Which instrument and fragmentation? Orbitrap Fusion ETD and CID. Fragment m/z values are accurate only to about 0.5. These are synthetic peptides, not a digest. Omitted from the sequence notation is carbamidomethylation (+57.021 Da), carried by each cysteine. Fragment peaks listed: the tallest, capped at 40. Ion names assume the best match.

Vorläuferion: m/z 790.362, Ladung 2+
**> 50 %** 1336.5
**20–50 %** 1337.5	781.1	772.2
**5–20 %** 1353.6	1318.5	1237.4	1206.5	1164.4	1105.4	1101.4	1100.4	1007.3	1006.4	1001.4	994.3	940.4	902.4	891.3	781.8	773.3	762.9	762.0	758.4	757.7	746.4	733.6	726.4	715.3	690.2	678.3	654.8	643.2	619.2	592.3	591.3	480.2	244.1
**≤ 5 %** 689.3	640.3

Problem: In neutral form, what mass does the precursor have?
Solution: Neutral mass = 2 × (m/z − 1.00728) = 1578.709 Da.

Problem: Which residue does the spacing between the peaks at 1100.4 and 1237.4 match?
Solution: Difference 137.0, in line with histidine (H) (residue mass 137.1).

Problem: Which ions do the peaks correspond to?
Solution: 244.1 y(2) or a(3), 480.2 b(5), 619.2 y(10)²⁺, 640.3 b(6), 654.8 y(11)²⁺, 678.3 y(6), 690.2 y(12)²⁺, 781.1 precursor-H2O²⁺, 902.4 b(8), 940.4 y(8), 1001.4 b(9), 1100.4 y(9), 1101.4 y(9) isotope, 1164.4 b(10), 1237.4 y(10), 1318.5 b(12)-H2O, 1336.5 b(12), 1337.5 b(12) isotope

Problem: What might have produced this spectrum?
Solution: LSAAHCFDVYGDPK
Confidence in the match: high, 99%

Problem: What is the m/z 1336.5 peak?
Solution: m/z 1336.5 is labelled b(12), which refers to the first 12 residues (LSAAHCFDVYGD), charge 1+.

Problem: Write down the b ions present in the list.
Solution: b5, b6, b8, b9, b10 and b12.

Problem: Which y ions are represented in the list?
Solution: y6, y8, y9, y10, y11 and y12.